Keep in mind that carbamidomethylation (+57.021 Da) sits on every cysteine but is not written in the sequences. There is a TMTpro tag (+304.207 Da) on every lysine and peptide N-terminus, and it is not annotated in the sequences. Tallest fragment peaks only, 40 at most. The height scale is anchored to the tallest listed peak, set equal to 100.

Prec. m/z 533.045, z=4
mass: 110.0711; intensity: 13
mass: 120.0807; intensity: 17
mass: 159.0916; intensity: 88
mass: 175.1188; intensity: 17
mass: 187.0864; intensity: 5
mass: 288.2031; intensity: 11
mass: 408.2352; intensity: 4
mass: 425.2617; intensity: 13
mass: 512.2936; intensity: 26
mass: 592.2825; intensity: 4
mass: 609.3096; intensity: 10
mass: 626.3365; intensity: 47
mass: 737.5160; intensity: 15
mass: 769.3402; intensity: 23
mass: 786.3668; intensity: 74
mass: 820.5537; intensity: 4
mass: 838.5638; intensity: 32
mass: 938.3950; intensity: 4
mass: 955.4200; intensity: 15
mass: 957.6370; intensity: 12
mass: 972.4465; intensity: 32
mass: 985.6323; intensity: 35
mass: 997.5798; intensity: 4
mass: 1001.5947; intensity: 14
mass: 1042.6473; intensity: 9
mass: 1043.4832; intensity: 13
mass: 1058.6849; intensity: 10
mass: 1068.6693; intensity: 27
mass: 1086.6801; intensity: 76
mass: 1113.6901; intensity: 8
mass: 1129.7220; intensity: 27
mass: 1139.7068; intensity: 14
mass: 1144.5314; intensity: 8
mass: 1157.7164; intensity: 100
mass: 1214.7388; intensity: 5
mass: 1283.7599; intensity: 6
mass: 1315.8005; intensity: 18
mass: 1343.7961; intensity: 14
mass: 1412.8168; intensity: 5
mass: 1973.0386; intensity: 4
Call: KTFTAWCNSHLR
ID confidence: near certain
Mods: only the fixed ones
Intensity explained: 92%
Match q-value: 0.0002
Precursor neutral mass: 2128.151 Da
Fragment ions:
mass: 110.0711; intensity: 13; id: H immonium
mass: 120.0807; intensity: 17; id: F immonium
mass: 159.0916; intensity: 88; id: W immonium
mass: 175.1188; intensity: 17; id: y1
mass: 187.0864; intensity: 5; id: unassigned
mass: 288.2031; intensity: 11; id: y2
mass: 408.2352; intensity: 4; id: y3-NH3
mass: 425.2617; intensity: 13; id: y3
mass: 512.2936; intensity: 26; id: y4
mass: 592.2825; intensity: 4; id: unassigned
mass: 609.3096; intensity: 10; id: y5-NH3
mass: 626.3365; intensity: 47; id: y5
mass: 737.5160; intensity: 15; id: b1
mass: 769.3402; intensity: 23; id: y6-NH3
mass: 786.3668; intensity: 74; id: y6
mass: 820.5537; intensity: 4; id: b2-H2O
mass: 838.5638; intensity: 32; id: b2
mass: 938.3950; intensity: 4; id: unassigned
mass: 955.4200; intensity: 15; id: y7-NH3
mass: 957.6370; intensity: 12; id: a3
mass: 972.4465; intensity: 32; id: y7
mass: 985.6323; intensity: 35; id: b3
mass: 997.5798; intensity: 4; id: unassigned
mass: 1001.5947; intensity: 14; id: unassigned
mass: 1042.6473; intensity: 9; id: unassigned
mass: 1043.4832; intensity: 13; id: y8
mass: 1058.6849; intensity: 10; id: a4
mass: 1068.6693; intensity: 27; id: b4-H2O
mass: 1086.6801; intensity: 76; id: b4
mass: 1113.6901; intensity: 8; id: unassigned
mass: 1129.7220; intensity: 27; id: a5
mass: 1139.7068; intensity: 14; id: b5-H2O
mass: 1144.5314; intensity: 8; id: y9
mass: 1157.7164; intensity: 100; id: b5
mass: 1214.7388; intensity: 5; id: unassigned
mass: 1283.7599; intensity: 6; id: unassigned
mass: 1315.8005; intensity: 18; id: a6
mass: 1343.7961; intensity: 14; id: b6
mass: 1412.8168; intensity: 5; id: unassigned
mass: 1973.0386; intensity: 4; id: unassigned

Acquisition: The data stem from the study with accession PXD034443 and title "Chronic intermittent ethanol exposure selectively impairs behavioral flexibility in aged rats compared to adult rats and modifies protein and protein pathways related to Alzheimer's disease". Organism: Rattus norvegicus. Peptides were produced with trypsin as the protease. Measurements were performed with Q Exactive HF as the instrument.